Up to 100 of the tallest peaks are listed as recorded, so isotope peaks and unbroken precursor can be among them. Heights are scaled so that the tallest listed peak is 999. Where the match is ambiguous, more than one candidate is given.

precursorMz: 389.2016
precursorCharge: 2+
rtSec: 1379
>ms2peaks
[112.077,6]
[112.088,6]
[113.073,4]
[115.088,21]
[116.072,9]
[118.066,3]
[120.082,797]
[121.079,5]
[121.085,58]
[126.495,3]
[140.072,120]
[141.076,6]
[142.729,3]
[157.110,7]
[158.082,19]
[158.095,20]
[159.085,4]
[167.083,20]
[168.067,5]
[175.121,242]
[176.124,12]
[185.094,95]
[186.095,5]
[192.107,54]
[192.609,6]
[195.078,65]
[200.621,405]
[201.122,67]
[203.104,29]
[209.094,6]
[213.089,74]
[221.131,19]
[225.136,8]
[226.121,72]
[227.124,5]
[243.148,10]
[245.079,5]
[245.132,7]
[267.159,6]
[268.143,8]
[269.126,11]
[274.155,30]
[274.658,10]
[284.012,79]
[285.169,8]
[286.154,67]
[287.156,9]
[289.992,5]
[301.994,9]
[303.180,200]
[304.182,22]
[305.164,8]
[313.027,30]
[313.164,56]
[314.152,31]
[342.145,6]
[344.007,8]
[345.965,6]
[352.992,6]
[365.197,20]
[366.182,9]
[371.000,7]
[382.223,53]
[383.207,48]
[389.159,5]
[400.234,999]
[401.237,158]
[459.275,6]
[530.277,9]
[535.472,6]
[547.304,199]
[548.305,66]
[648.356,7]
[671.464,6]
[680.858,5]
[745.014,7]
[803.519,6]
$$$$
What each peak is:
175.121: y1 +R
303.180: y2 +Q
400.234: y3 +P
547.304: y4 +F
274.155: y4++
648.356: y5 +T
157.110: y1-H2O
158.095: y1-NH3
285.169: y2-H2O
286.154: y2-NH3
382.223: y3-H2O
383.207: y3-NH3
530.277: y4-NH3
213.089: b2-H2O
203.104: a2
226.121: PQ internal
245.132: FP internal
112.088: immonium R-NH3
120.082: immonium F
121.085: immonium F isotope
176.124: y1 isotope
227.124: PQ internal isotope
274.658: y4++ isotope
287.156: y2-NH3 isotope
304.182: y2 isotope
401.237: y3 isotope
548.305: y4 isotope
Possible identities:
* ETFPQR	98%
Modifications: none
Formula: C34H52N10O11
Monoisotopic mass: 776.3817 Da
Mass error: +8.9 ppm
Explained intensity: 71%
Protein: Zinc finger protein RFP (TRIM27, P14373)
Species: Homo sapiens
Precursor neutral mass: 776.389 Da
Order not fixed by the main ion series: none

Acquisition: Organism(s): Homo sapiens. Protein digestion was performed with trypsin. Fragmentation | HCD.